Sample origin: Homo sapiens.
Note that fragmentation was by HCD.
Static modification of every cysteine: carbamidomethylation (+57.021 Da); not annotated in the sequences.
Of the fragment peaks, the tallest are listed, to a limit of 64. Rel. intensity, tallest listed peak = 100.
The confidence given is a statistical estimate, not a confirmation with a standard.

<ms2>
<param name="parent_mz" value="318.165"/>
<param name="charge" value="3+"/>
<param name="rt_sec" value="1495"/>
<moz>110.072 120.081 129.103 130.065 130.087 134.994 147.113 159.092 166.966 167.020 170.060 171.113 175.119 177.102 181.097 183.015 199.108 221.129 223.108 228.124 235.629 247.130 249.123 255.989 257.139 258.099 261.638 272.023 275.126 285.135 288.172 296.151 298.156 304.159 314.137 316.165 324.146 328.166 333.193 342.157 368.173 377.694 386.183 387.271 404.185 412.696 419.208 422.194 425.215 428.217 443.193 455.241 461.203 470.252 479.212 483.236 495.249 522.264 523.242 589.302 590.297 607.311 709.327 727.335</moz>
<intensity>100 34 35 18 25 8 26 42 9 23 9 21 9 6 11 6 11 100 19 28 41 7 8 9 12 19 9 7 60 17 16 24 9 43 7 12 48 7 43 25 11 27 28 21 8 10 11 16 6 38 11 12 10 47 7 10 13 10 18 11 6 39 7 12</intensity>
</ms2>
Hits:
#1 PTFHHWK [very high, 99%]
Modifications: none; Theoretical neutral mass: 951.4715 Da; Observed mass: 951.473 Da; Residues the ladder does not order: none
Ion assignments:
- H immonium, 110.072
- F immonium, 120.081
- y1-18, 129.103
- y1-17, 130.087
- y1, 147.113
- W immonium, 159.092
- a2, 171.113
- b2-18, 181.097
- b2, 199.108
- int. TF-28, 221.129
- y3(2+), 235.629
- int. HH-28, 247.130
- int. TF, 249.123
- int. FH-28, 257.139
- int. HH, 275.126
- int. FH, 285.135
- int. HW-28, 296.151
- y4(2+), 304.159
- y2-17, 316.165
- int. HW, 324.146
- b3-18, 328.166
- y2, 333.193
- int. TFH-18, 368.173
- y5(2+), 377.694
- int. TFH, 386.183
- y6-18(2+), 419.208
- int. FHH, 422.194
- y6(2+), 428.217
- a4, 455.241
- int. HHW, 461.203
- y3, 470.252
- b4, 483.236
- int. TFHH, 523.242
- y4-18, 589.302
- y4, 607.311